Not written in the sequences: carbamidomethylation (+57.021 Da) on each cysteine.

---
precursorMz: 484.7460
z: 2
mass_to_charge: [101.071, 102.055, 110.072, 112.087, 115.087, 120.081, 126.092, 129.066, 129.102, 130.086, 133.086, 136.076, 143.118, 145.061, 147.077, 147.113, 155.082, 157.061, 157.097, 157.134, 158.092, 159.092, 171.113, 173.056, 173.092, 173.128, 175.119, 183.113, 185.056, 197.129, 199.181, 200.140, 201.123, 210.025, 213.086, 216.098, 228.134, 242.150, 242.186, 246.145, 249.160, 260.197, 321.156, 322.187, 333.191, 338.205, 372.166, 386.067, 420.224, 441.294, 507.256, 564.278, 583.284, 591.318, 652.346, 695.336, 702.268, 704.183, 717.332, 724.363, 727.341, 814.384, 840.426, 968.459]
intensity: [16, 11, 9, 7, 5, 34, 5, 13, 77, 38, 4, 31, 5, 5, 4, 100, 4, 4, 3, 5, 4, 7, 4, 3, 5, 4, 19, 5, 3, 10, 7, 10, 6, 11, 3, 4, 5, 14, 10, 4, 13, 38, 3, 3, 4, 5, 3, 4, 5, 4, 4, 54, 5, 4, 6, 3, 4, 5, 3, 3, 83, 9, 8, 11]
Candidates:
#1 GAIYGSSWK: 0.99
PTMs: none
Molecular formula: C45H65N11O13
Precursor error: +1.2 ppm
Explained intensity: 57%
Bond coverage: 7 of 8
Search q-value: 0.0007
Neutral mass: 967.477 Da
Fragment annotation: 147.113 -> y_1; 333.191 -> y_2; 420.224 -> y_3; 507.256 -> y_4; 564.278 -> y_5; 727.341 -> y_6; 840.426 -> y_7; 129.066 -> b_2; 242.150 -> b_3; 129.102 -> y_1-H2O; 130.086 -> y_1-NH3; 101.071 -> a_2; 145.061 -> internal GS; 136.076 -> Y immonium; 159.092 -> W immonium

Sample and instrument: Source species: Homo sapiens. Peptides were generated by digestion with trypsin. The data come from Q Exactive HF. Where isotope peaks gave a fragment's charge, it was converted to its singly charged m/z.